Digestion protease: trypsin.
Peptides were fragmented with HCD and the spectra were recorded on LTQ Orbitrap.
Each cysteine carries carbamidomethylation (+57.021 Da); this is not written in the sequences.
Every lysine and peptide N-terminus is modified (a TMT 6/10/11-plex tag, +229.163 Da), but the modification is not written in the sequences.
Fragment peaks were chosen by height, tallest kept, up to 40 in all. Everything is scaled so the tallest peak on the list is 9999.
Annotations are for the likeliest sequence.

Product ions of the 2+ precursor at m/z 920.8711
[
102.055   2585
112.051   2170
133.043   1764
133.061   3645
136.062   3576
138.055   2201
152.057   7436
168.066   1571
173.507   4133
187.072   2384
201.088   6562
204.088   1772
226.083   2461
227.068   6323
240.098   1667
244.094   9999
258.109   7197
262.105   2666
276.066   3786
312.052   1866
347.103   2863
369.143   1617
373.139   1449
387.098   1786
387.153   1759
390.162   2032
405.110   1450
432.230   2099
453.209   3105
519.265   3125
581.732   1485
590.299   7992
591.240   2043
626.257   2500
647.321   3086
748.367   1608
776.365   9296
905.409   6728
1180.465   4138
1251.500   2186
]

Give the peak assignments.
133.061 [y1 +N]; 262.105 [y2 +E]; 390.162 [y4 +GA]; 432.230 [b2 +SD]; 519.265 [b3 +S]; 590.299 [b4 +A]; 647.321 [b5 +G]; 776.365 [b6 +E]; 905.409 [b7 +E]; 1180.465 [b9 +CD]; 1251.500 [b10 +A]; 244.094 [y2-H2O]; 373.139 [y4-NH3]; 748.367 [a6]; 187.072 [int GE]; 201.088 [int AE]; 240.098 [int AGE-H2O]; 258.109 [int AGE]; 276.066 [int CD]; 347.103 [int CDA]; 387.098 [int ECD-H2O]; 387.153 [int AGEE]; 405.110 [int ECD]; 102.055 [immonium E]; 133.043 [immonium C(cam)]

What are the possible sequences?
- SDSAGEECDAAEGAEN (prob. 0.99)

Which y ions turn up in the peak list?
y1, y2 and y4.

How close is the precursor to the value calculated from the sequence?
The calculated m/z comes out at 920.8707, for an error of +0.5 ppm.

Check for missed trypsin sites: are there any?
Zero missed sites.

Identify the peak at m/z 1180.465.
You are looking at b9 at m/z 1180.465, which corresponds to the first 9 residues (SDSAGEECD), charge 1+.